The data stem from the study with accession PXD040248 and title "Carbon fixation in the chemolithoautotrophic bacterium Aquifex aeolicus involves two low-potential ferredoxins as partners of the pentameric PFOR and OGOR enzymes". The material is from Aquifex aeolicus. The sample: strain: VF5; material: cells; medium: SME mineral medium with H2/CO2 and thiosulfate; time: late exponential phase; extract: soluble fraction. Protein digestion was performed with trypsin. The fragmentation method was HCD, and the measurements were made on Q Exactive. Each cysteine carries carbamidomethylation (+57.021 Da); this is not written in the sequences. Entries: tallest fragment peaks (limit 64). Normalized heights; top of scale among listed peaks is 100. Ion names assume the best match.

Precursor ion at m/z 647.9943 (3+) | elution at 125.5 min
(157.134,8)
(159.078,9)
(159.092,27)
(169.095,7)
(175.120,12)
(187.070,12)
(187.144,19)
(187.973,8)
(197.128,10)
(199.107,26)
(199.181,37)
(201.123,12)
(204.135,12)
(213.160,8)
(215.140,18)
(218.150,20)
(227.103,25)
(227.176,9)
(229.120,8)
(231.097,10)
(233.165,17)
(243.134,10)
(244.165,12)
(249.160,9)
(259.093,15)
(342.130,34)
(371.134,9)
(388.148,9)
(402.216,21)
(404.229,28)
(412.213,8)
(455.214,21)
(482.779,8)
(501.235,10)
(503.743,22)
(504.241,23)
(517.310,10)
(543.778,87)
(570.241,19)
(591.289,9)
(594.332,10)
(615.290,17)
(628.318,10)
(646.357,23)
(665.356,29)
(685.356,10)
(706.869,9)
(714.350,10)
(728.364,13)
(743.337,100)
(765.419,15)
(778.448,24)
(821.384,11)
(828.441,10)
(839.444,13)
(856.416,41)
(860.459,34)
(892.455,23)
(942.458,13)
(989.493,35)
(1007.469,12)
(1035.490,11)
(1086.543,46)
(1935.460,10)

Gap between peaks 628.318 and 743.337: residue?
The gap equals 115.019 and corresponds to aspartate (D), which has a residue mass of 115.027.

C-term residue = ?
Residue: lysine (K).

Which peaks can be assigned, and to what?
218.150 is y2, 404.229 is y3, 517.310 is y4, 646.357 is y5, 860.459 is y7, 989.493 is y8, 1086.543 is y9, 543.778 is y9++, 402.216 is b3, 628.318 is b5, 743.337 is b6, 856.416 is b7, 201.123 is y2-NH3, 199.107 is internal-PE-CO, 215.140 is internal-EI-CO, 227.103 is internal-PE, 229.120 is internal-DI, 243.134 is internal-EI, 342.130 is internal-PED, 455.214 is internal-LPED, 570.241 is internal-PEDVE, 159.092 is immonium W

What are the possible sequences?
{"KCLPEDIPEDVEIWAK": "99%"}

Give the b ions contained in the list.
b3, b5, b6 and b7.

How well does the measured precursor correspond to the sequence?
A theoretical m/z of 647.9924 puts the error at +2.9 ppm.

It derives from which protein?
Cysteine synthase (cysM, O67507), residues 39 to 54.

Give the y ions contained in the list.
y2, y3, y4, y5, y7, y8 and y9.